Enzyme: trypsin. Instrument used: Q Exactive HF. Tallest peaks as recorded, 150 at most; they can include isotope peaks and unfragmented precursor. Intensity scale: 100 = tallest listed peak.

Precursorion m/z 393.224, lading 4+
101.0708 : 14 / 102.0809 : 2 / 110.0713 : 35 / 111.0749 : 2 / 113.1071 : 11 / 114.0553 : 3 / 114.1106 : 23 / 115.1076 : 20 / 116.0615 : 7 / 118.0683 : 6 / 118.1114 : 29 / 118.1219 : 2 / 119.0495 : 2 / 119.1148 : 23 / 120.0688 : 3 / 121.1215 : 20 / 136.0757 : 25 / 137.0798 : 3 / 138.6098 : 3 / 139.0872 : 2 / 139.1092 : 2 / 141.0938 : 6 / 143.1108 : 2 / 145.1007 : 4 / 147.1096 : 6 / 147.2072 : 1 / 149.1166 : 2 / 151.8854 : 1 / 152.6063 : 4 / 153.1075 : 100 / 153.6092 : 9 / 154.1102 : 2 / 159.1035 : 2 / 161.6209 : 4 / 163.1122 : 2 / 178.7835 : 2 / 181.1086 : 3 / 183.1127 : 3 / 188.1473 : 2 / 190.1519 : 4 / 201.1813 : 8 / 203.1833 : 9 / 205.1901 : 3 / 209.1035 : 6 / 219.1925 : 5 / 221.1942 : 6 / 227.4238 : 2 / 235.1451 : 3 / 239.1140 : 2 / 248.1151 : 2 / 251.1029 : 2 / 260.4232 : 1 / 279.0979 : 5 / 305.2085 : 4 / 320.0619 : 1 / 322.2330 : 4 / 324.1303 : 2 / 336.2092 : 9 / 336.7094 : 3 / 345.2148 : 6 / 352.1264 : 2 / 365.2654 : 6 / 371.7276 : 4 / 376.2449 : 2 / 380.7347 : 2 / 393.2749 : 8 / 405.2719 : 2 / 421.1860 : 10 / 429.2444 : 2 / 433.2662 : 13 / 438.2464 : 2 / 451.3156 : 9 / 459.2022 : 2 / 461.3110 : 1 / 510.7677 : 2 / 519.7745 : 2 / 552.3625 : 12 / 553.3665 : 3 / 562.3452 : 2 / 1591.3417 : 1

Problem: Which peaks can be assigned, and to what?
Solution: 451.3156 [y1], 552.3625 [y2], 345.2148 [y3++], 380.7347 [y4++], 438.2464 [y5++], 519.7745 [y6++], 433.2662 [b1], 336.2092 [y3-H2O++], 371.7276 [y4-H2O++], 429.2444 [y5-H2O++], 510.7677 [y6-H2O++], 405.2719 [a1], 324.1303 [int. DAH], 101.0708 [imm(Q)], 110.0713 [imm(H)], 136.0757 [imm(Y)], 305.2085 [intact tag], 113.1071 [tag reporter], 114.1106 [tag reporter], 115.1076 [tag reporter], 118.1114 [tag reporter], 118.1219 [tag reporter], 119.1148 [tag reporter], 121.1215 [tag reporter], 111.0749 [imm(H) iso1], 137.0798 [imm(Y) iso1], 336.7094 [y3-H2O++ iso1], 553.3665 [y2 iso1]

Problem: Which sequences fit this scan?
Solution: (+304.21)-QVYDAHTK(+304.21)
Confidence in the match: confident
Other possibilities: none found

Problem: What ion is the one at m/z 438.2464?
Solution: Ion: y5++. m/z: 438.2464. Corresponds to the last 5 residues (DAHTK), charge 2+.